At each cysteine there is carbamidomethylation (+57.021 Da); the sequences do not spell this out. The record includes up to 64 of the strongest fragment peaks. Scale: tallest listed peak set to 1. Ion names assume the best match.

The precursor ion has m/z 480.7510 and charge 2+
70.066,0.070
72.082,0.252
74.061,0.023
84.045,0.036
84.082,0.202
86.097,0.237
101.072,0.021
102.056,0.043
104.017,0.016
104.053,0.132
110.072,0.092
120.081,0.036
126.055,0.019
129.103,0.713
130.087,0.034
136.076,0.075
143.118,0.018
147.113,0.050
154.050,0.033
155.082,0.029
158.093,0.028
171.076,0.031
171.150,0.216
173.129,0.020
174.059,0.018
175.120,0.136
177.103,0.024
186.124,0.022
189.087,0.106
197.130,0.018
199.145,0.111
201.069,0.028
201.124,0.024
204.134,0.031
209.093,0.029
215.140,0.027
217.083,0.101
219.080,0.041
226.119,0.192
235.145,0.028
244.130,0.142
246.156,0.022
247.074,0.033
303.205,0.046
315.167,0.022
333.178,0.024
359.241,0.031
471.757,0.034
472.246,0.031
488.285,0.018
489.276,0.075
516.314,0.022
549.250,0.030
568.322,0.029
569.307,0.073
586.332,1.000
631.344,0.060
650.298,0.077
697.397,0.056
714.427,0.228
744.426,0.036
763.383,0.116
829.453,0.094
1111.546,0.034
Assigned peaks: y1 at 175.120, y4 at 489.276, y5 at 586.332, y6 at 714.427, y7 at 829.453, b2 at 247.074, y1-NH3 at 158.093, y5-H2O at 568.322, y5-NH3 at 569.307, y6-NH3 at 697.397, a2 at 219.080, internal TNV at 315.167, imm(P) at 70.066, imm(V) at 72.082, imm(T) at 74.061, imm(K-NH3) at 84.082, imm(M) at 104.053
Sequence: MDKPTNVR
Match probability: 99%
Modified residues: none
Molecular formula: C39H69N13O13S
Calculated monoisotopic mass: 959.4859 Da
Cleavages seen: 5 of 7
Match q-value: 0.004
From protein: Elongation factor 2 (SMACR_00852, A0A8S9A7J5)
Protein positions: 13-20
Taxon: Sordaria macrospora
Neutral mass: 959.487 Da
Termini: one end was not made by the enzyme

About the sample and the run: Organism of origin: Sordaria macrospora. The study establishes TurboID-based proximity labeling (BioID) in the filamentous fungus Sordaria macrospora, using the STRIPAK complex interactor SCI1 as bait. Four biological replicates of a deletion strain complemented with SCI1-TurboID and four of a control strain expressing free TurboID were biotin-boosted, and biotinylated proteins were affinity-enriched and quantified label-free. Conditions of this sample: material: mycelium; medium: Sordaria Westergaard's medium with 50 nM biotin and 40 mg/L arginine; time: 4 days growth; treatment: biotin boost 10 µM, 30 min; extract: biotin affinity purification (Strep-Tactin). The protease used was trypsin. Measurements were performed with Q Exactive HF as the instrument. Fragment m/z values are singly charged equivalents where a charge could be assigned, and as recorded otherwise.